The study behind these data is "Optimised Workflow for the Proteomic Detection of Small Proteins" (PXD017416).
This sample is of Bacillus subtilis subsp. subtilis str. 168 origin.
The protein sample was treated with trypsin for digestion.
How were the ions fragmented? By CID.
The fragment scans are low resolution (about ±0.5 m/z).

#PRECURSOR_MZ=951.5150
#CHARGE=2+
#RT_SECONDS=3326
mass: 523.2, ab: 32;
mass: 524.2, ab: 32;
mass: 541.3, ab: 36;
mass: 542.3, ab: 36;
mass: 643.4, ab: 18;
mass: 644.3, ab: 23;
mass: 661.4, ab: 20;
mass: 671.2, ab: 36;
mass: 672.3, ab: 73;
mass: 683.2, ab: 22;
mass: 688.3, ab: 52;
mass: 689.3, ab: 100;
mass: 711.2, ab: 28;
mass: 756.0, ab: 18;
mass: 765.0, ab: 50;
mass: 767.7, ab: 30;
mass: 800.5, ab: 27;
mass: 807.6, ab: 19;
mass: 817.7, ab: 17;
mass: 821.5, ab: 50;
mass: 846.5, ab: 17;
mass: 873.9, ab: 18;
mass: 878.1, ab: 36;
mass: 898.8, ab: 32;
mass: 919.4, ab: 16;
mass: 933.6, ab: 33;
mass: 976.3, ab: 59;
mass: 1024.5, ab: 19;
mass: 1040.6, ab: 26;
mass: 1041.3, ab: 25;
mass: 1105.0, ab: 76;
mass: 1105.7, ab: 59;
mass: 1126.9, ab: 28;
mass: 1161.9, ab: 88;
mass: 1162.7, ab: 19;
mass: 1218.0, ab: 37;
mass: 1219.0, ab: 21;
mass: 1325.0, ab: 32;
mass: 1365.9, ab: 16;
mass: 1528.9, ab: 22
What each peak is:
976.3  y8
1105.0  y9
683.2  b6
1365.9  b12
756.0  y13-H2O++ or b13-H2O++
765.0  y13++ or b13++
821.5  y14++ or b14++
878.1  b15++ or y15-H2O++
1528.9  y13 or b13
Proposed peptide: EMLPIVDKPTIQYIIE, 50%
Measured neutral mass: 1901.015 Da